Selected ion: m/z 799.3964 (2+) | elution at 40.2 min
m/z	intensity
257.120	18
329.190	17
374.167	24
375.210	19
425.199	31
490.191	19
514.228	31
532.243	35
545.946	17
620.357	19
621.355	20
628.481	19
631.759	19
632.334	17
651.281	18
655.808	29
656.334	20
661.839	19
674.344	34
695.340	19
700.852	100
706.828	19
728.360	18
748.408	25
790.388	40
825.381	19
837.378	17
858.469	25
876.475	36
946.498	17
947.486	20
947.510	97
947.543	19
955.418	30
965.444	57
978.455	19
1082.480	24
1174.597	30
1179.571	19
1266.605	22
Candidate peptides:
* ALHNLAQQAPEFSAT - 70%
What each peak is:
257.120	18	?
329.190	17	?
374.167	24	?
375.210	19	?
425.199	31	y4
490.191	19	?
514.228	31	?
532.243	35	int. PEFSA
545.946	17	?
620.357	19	b6
621.355	20	?
628.481	19	?
631.759	19	?
632.334	17	?
651.281	18	?
655.808	29	?
656.334	20	?
661.839	19	?
674.344	34	?
695.340	19	b13-H2O 2+
700.852	100	?
706.828	19	?
728.360	18	?
748.408	25	b7
790.388	40	p-H2O 2+
825.381	19	?
837.378	17	?
858.469	25	b8-H2O
876.475	36	b8
946.498	17	?
947.486	20	?
947.510	97	b9
947.543	19	?
955.418	30	?
965.444	57	?
978.455	19	y9
1082.480	24	?
1174.597	30	?
1179.571	19	?
1266.605	22	?

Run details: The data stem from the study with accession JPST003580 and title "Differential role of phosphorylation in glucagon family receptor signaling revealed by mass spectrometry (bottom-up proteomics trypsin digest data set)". Sample origin: Homo sapiens. Digested with trypsin.